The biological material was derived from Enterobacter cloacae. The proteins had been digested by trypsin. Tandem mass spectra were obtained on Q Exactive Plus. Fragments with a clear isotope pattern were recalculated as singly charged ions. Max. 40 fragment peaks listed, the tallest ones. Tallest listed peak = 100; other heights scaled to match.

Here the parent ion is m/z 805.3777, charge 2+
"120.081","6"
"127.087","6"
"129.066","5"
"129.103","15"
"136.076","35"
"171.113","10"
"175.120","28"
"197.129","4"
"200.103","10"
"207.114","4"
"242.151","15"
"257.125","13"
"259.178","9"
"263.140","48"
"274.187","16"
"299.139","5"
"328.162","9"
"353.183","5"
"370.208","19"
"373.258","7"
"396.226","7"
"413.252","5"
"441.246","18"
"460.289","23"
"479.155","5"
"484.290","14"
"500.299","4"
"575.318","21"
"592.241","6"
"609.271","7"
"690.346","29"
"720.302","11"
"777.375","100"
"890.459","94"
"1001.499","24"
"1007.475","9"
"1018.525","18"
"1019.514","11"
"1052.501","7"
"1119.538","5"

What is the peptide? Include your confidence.
LGAQAC(triox)QLSDDSVVR (90%)

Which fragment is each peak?
ion	m/z
y1	175.120
y2	274.187
y3	373.258
y4	460.289
y5	575.318
y6	690.346
y7	777.375
y8	890.459
y9	1018.525
b2	171.113
b3	242.151
b4	370.208
b5	441.246
b6	592.241
b7	720.302
y9-NH3	1001.499
b4-NH3	353.183
a5	413.252
int GA	129.066
int AQ	200.103
int GAQ	257.125
int GAQA	328.162
int QAC(triox)Q	479.155

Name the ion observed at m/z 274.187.
That peak, m/z 274.187, is y2: the last 2 residues (VR), charge 1+.

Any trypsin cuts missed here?
Count: 0.

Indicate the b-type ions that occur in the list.
b2, b3, b4, b5, b6 and b7.

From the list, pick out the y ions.
y1, y2, y3, y4, y5, y6, y7, y8 and y9.